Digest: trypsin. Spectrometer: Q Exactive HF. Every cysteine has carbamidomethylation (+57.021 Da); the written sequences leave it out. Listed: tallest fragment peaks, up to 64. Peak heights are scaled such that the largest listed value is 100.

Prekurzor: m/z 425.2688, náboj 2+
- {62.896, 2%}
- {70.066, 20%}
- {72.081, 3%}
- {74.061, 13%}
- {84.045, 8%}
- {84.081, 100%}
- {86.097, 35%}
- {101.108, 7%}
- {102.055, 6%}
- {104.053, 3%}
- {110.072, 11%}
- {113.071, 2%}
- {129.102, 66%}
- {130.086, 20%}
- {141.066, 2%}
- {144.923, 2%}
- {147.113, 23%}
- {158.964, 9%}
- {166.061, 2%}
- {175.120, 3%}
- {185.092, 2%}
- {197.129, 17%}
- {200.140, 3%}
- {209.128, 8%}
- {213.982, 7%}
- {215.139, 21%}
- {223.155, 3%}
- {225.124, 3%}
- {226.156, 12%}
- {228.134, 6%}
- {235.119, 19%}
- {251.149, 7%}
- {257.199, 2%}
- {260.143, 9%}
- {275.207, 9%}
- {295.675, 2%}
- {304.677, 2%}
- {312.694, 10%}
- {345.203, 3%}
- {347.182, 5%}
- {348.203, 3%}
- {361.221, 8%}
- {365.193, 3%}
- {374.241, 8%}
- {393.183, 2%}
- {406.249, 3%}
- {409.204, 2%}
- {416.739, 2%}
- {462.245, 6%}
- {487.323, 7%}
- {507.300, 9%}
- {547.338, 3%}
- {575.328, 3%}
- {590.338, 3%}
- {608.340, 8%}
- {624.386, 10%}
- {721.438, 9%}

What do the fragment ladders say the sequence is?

Taking the precursor at m/z 425.2688 with its charge of 2+, we get a neutral mass of 848.523 Da.

The y-ion series, read from the C-terminus, with a start of 19.018 (water plus a proton):
y1 147.113: +128.095 = K
y3 374.241: +227.128 = a gap, perhaps A + R, or L/I + N, or Q + V
y4 487.323: +113.082 = L/I
y5 624.386: +137.063 = H
y6 721.438: +97.052 = P
How far from the last y ion to MH+? 128.09 = K

With a proton (1.007) as the starting point, the b ladder from the N-terminus reads:
b2 226.156: +225.149 = a gap, perhaps K + P
b? 590.338: +364.182 = an open gap
From the end of the b ladder to the whole peptide (MH+, less water): 241.18 = a gap, perhaps K + L/I

Joining the ladders at b 590.338 and y 374.241: 114.04 = N
Joining the ladders at b 590.338 and y 147.113: 113.09 = L/I

The peptide matched here is KPHLNIK; its mass is calculated as 848.523 Da. These steps cannot tell L from I.

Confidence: near certain, 98%
Labelled peaks: 84.081 -> imm. K-NH3, 129.102 -> y1-H2O, 86.097 -> imm. L/I, 147.113 -> y1, 130.086 -> y1-NH3, 70.066 -> imm. P, 226.156 -> b2, 110.072 -> imm. H, 624.386 -> y5, 312.694 -> y5++, 721.438 -> y6, 361.221 -> y6++, 209.128 -> b2-NH3, 374.241 -> y3, 101.108 -> a1, 487.323 -> y4, 462.245 -> int(PHLN), 365.193 -> int(HLN), 575.328 -> int(PHLNI), 348.203 -> int(PHL), 590.338 -> b5, 345.203 -> b3-H2O, 295.675 -> b5++